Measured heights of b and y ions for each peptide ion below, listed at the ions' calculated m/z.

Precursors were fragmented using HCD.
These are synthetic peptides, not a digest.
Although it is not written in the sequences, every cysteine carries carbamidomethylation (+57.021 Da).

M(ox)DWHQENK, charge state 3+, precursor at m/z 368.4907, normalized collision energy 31
147.113 [96](y_1) 261.156 [100](y_2)
263.070 [7](b_2) 328.162 [94](y_5++)
390.198 [24](y_3) 422.158 [6](b_6++)
449.149 [28](b_3) 478.715 [9](y_7++)
518.257 [63](y_4) 655.316 [67](y_5)

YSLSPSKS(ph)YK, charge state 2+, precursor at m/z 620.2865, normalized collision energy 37
147.113 [28](y_1) 251.103 [100](b_2)
310.176 [25](y_2) 382.203 [30](b_7++)
395.181 [12](y_6++) 438.697 [4](y_7++)
451.219 [35](b_4) 477.174 [7](y_3)
763.398 [4](b_7) 789.354 [31](y_6)
876.386 [15](y_7) 989.470 [7](y_8)
1076.502 [3](y_9)

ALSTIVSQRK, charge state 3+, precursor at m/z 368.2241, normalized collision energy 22
185.128 [10](b_2) 309.190 [2](y_5++)
365.732 [9](y_6++) 416.256 [8](y_7++)
431.272 [1](y_3) 459.772 [100](y_8++)
516.314 [13](y_9++) 518.305 [12](y_4)
617.373 [13](y_5) 730.457 [5](y_6)

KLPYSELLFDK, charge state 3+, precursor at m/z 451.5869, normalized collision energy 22
147.113 [9](y_1) 242.186 [6](b_2)
261.650 [14](y_4++) 262.140 [18](y_2)
295.171 [2](b_5++) 318.192 [16](y_5++)
339.239 [5](b_3) 359.692 [5](b_6++)
409.208 [77](y_3) 416.234 [5](b_7++)
426.229 [3](y_7++) 472.776 [2](b_8++)
502.302 [25](b_4) 522.292 [100](y_4)
556.287 [9](y_9++) 589.334 [13](b_5)
635.376 [60](y_5) 718.377 [72](b_6)
764.419 [16](y_6) 831.461 [30](b_7)
851.451 [8](y_7) 944.545 [2](b_8)

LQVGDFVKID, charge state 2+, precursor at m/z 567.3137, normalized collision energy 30
134.045 [2](y_1) 242.150 [100](b_2)
247.129 [7](y_2) 341.218 [9](b_3)
375.224 [31](y_3) 474.292 [8](y_4)
510.772 [3](y_9++) 621.361 [8](y_5)
736.388 [4](y_6) 793.409 [33](y_7)
887.499 [3](b_8) 892.477 [57](y_8)
1020.536 [2](y_9)

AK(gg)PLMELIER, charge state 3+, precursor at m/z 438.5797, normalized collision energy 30
175.119 [39](y_1) 209.126 [5](y_3++)
265.668 [6](y_4++) 304.162 [50](y_2)
314.182 [15](b_2) 328.183 [3](b_5++)
411.235 [3](b_3) 417.246 [100](y_3)
500.778 [4](y_8++) 524.319 [52](b_4)
530.330 [86](y_4) 655.360 [27](b_5)
659.372 [83](y_5) 784.402 [21](b_6)
790.413 [24](y_6) 897.486 [5](b_7)
903.497 [6](y_7)

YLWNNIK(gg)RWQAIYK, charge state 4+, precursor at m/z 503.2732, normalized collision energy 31
147.113 [27](y_1) 277.155 [23](b_2)
310.176 [33](y_2) 423.260 [7](y_3)
478.605 [4](y_10+++) 482.772 [17](y_7++)
494.297 [14](y_4) 578.646 [45](y_12+++)
603.841 [67](y_8++) 616.341 [15](y_13+++)
622.356 [5](y_5) 660.383 [23](y_9++)
691.320 [11](b_5) 717.404 [40](y_10++)
774.426 [100](y_11++) 794.413 [11](b_11++)
867.465 [24](y_12++)

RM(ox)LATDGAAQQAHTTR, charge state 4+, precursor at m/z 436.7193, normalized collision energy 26
152.576 [3](b_2++) 175.119 [13](y_1)
244.636 [11](b_4++) 257.640 [3](y_4++)
276.167 [5](y_2) 295.160 [10](b_5++)
304.144 [28](b_2) 304.826 [9](y_8+++)
357.188 [5](y_6++) 377.214 [19](y_3)
381.184 [3](b_7++) 416.703 [4](b_8++)
417.228 [67](b_3) 421.217 [26](y_7++)
456.736 [100](y_8++) 488.265 [52](b_4)
492.254 [26](y_9++) 514.273 [27](y_4)
520.765 [65](y_10++) 578.279 [39](y_11++)
585.310 [30](y_5) 589.313 [13](b_5)
628.803 [22](y_12++) 704.340 [4](b_6)
713.369 [37](y_6) 761.361 [15](b_7)
841.427 [17](y_7) 912.465 [5](y_8)

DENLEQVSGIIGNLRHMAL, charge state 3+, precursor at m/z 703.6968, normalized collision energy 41
132.102 [11](y_1) 203.139 [7](y_2)
245.077 [100](b_2) 334.180 [3](y_3)
359.120 [68](b_3) 456.248 [5](y_8++)
471.238 [9](y_4) 472.204 [12](b_4)
512.790 [11](y_9++) 597.842 [4](y_11++)
601.246 [3](b_5) 627.340 [13](y_5)
641.358 [10](y_12++) 690.893 [5](y_13++)
740.424 [10](y_6) 819.443 [3](y_15++)
854.466 [14](y_7) 911.488 [85](y_8)
1024.572 [59](y_9) 1137.656 [9](y_10)
1194.678 [21](y_11) 1281.710 [37](y_12)
1380.778 [6](y_13)

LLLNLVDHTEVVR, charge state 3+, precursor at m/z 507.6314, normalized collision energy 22
227.175 [18](b_2) 340.259 [2](b_3)
428.220 [2](y_7++) 477.754 [6](y_8++)
502.298 [1](y_4) 534.296 [6](y_9++)
591.317 [22](y_10++) 647.859 [100](y_11++)
704.401 [15](y_12++) 855.432 [2](y_7)

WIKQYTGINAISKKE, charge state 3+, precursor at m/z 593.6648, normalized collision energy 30
148.060 [29](y_1) 276.155 [47](y_2)
300.171 [33](b_2) 302.687 [12](y_5++)
338.205 [16](y_6++) 395.227 [52](y_7++)
404.250 [18](y_3) 410.721 [5](b_6++)
428.266 [4](b_3) 439.232 [16](b_7++)
451.769 [11](y_8++) 480.280 [16](y_9++)
491.282 [85](y_4) 495.774 [5](b_8++)
530.803 [10](y_10++) 552.795 [21](b_9++)
556.324 [14](b_4) 588.314 [58](b_10++)
604.366 [74](y_5) 612.335 [12](y_11++)
675.404 [55](y_6) 719.388 [12](b_5)
740.412 [100](y_13++) 789.446 [88](y_7)
796.954 [23](y_14++) 820.435 [7](b_6)
877.457 [56](b_7) 902.531 [4](y_8)
959.552 [15](y_9) 990.541 [19](b_8)
1060.600 [5](y_10) 1104.584 [3](b_9)
1175.621 [3](b_10) 1223.663 [5](y_11)
1351.722 [1](y_12)

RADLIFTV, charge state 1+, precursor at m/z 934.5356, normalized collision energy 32
228.146 [11](b_2) 343.172 [100](b_3)
456.257 [19](b_4) 569.341 [15](b_5)
716.409 [14](b_6) 817.457 [17](b_7)

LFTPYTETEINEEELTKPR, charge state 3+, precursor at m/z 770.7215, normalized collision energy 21
261.160 [39](b_2) 272.172 [3](y_2)
362.207 [32](b_3) 729.875 [3](y_12++)
794.397 [4](y_13++) 844.921 [7](y_14++)
926.452 [8](y_15++) 974.979 [100](y_16++)
1025.502 [58](y_17++) 1099.037 [5](y_18++)

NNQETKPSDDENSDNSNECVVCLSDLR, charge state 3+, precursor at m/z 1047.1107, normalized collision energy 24
175.119 [11](y_1) 229.093 [8](b_2)
288.203 [29](y_2) 357.152 [9](b_3)
382.192 [2](y_6++) 403.230 [15](y_3)
431.726 [2](y_7++) 486.194 [14](b_4)
490.262 [42](y_4) 561.276 [6](y_9++)
587.242 [12](b_5) 603.346 [24](y_5)
625.797 [2](y_10++) 682.818 [2](y_11++)
686.784 [1](b_12++) 715.337 [14](b_6)
726.334 [3](y_12++) 730.300 [3](b_13++)
763.377 [100](y_6) 783.356 [4](y_13++)
787.814 [5](b_14++) 840.869 [1](y_14++)
844.835 [5](b_15++) 862.445 [83](y_7)
884.385 [4](y_15++) 888.351 [10](b_16++)
899.422 [2](b_8) 941.407 [2](y_16++)
945.373 [8](b_17++) 961.514 [30](y_8)
1005.928 [1](y_17++) 1009.894 [22](b_18++)
1014.449 [5](b_9) 1089.909 [9](b_19++)
1121.544 [38](y_9) 1129.476 [3](b_10)
1139.443 [12](b_20++) 1188.978 [13](b_21++)
1212.998 [17](y_21++) 1250.587 [16](y_10)
1258.518 [5](b_11) 1268.993 [6](b_22++)
1277.045 [4](y_22++) 1325.535 [3](b_23++)
1327.569 [4](y_23++) 1364.630 [12](y_11)
1372.561 [8](b_12) 1392.090 [5](y_24++)
1426.564 [3](b_25++) 1451.662 [8](y_12)
1456.120 [2](y_25++) 1459.593 [3](b_13)
1565.705 [2](y_13) 1574.620 [4](b_14)
1680.732 [1](y_14) 1688.663 [3](b_15)
1775.695 [2](b_16)